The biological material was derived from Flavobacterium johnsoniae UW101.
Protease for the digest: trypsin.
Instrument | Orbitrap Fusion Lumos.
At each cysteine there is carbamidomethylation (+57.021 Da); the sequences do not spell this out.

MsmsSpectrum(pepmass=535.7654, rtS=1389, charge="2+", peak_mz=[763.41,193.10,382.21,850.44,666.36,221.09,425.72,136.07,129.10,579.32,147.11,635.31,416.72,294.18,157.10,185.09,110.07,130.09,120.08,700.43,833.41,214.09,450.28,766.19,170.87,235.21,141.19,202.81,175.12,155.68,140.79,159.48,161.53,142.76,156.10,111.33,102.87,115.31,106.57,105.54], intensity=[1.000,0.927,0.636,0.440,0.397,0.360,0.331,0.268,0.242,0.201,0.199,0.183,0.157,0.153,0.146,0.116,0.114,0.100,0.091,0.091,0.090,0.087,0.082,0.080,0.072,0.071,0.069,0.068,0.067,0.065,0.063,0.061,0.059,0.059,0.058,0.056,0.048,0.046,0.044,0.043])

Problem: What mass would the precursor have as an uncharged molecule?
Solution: 1069.516 Da, found by subtracting 1.00728 from the m/z and multiplying the difference by 2.

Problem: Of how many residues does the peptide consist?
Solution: The peptide is 9 residues long.

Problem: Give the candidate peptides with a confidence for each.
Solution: GYSPSEFRK
P(correct): 99%

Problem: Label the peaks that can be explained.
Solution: 120.08 [immonium F]; 129.10 [y1-H2O]; 130.09 [y1-NH3]; 136.07 [immonium Y]; 147.11 [y1]; 157.10 [int(SP-CO)]; 185.09 [int(SP)]; 193.10 [a2]; 221.09 [b2]; 382.21 [y6++]; 416.72 [y7-H2O++]; 425.72 [y7++]; 450.28 [y3]; 579.32 [y4]; 666.36 [y5]; 763.41 [y6]; 833.41 [y7-NH3]; 850.44 [y7]

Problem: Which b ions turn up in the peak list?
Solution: b2.

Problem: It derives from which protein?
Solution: Transcriptional regulator, AraC family (Fjoh_4615, A5FAZ8), residues 267 to 275.

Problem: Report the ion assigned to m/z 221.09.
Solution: The peak at m/z 221.09 comes from b2, that is, the first 2 residues (GY), charge 1+.